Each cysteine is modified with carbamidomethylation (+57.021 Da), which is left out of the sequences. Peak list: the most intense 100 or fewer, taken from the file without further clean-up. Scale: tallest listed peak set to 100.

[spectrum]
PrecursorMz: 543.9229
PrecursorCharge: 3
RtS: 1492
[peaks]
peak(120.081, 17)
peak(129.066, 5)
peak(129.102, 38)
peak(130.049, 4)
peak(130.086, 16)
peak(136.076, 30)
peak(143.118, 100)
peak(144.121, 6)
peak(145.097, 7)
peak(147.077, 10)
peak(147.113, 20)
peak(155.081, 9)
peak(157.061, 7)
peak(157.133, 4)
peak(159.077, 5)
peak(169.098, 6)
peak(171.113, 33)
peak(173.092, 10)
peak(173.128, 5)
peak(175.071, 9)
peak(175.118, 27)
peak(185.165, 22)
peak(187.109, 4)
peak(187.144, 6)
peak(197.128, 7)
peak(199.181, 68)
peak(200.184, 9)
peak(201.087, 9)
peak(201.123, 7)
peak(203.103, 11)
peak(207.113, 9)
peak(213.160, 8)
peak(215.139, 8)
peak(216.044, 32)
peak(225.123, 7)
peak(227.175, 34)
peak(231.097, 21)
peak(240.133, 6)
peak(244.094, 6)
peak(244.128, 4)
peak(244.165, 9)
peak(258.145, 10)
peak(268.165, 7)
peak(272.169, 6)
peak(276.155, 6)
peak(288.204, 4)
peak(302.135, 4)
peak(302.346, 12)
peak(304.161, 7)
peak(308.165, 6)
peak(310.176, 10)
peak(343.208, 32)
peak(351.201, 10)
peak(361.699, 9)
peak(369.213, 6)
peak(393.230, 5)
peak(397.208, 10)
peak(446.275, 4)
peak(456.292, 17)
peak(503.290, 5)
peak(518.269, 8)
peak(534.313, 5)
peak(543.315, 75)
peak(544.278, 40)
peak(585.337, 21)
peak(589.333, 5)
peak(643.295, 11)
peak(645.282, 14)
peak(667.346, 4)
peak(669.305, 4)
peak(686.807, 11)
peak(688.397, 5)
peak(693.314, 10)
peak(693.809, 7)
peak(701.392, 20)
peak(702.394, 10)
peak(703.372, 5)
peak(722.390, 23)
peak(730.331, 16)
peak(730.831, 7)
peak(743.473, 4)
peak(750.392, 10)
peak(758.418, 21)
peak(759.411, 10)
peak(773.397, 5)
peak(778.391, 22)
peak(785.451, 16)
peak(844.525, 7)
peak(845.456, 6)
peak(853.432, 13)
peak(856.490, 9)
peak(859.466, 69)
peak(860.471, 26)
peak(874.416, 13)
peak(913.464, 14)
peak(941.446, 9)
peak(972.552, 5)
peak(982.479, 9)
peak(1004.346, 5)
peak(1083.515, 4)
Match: GLSSSDTEMHELPAR (confident, 99%)
PTMs: none
Elemental formula: C66H108N20O26S
Mass error: +0.3 ppm
Bonds covered: 11 of 14
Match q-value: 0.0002
Neutral mass: 1628.747 Da
Annotation: 143.118 -> a2, 144.121 -> a2 13C, 171.113 -> b2, 175.118 -> y1, 240.133 -> b3-H2O, 258.145 -> b3, 343.208 -> y3, 361.699 -> y6 2+, 456.292 -> y4, 585.337 -> y5, 643.295 -> y11 2+, 686.807 -> y12 2+, 722.390 -> y6, 730.331 -> y13 2+, 730.831 -> y13 2+ 13C, 853.432 -> y7, 982.479 -> y8, 1083.515 -> y9

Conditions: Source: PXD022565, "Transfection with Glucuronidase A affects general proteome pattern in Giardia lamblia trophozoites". The sample comes from Giardia duodenalis assemblage B. Sample conditions: strain: WBC6; material: trophozoites; genotype: wild type (untransfected); medium: modified TYI-S-33. The proteins had been digested by trypsin. Recorded with HCD fragmentation (instrument: Q Exactive HF).